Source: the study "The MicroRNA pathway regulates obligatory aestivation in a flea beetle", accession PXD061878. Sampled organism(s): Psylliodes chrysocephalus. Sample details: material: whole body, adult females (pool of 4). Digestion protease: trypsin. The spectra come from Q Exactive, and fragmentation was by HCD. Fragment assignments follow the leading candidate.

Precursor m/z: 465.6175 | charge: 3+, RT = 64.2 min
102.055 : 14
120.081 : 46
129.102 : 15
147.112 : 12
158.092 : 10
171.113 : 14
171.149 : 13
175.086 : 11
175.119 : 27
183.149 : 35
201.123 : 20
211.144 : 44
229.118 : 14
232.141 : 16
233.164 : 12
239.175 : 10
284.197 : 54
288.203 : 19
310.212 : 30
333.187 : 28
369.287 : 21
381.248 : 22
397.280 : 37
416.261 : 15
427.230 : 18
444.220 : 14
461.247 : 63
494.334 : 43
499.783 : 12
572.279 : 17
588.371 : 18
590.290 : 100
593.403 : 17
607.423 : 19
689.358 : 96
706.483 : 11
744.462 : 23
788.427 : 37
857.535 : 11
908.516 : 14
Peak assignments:
Imm-E	102.055
y1-NH3	158.092
b2	171.113
y1	175.119
int. IP-CO	183.149
int. VE-CO	201.123
int. IP	211.144
int. VE	229.118
y2	232.141
b3	284.197
int. PIV	310.212
y3	333.187
a4	369.287
int. GLIP	381.248
b4	397.280
y4-NH3	444.220
y4	461.247
b5	494.334
y9++	499.783
y5-H2O	572.279
y5	590.290
b6	607.423
y6	689.358
b7	706.483
y7	788.427
Suggested sequence: IGLIPIVVEQTGR (confidence 99%)
Modifications: none; Elemental formula: C63H111N17O18; Calculated mass: 1393.8293 Da; Error: +1.0 ppm; Share of listed intensity explained: 76%; Protein match: ATP-dependent Clp protease proteolytic subunit (PSYICH_LOCUS4541, A0A9P0GB64); Location: 30-42; Observed mass: 1393.831 Da; Specificity: one end was not made by the enzyme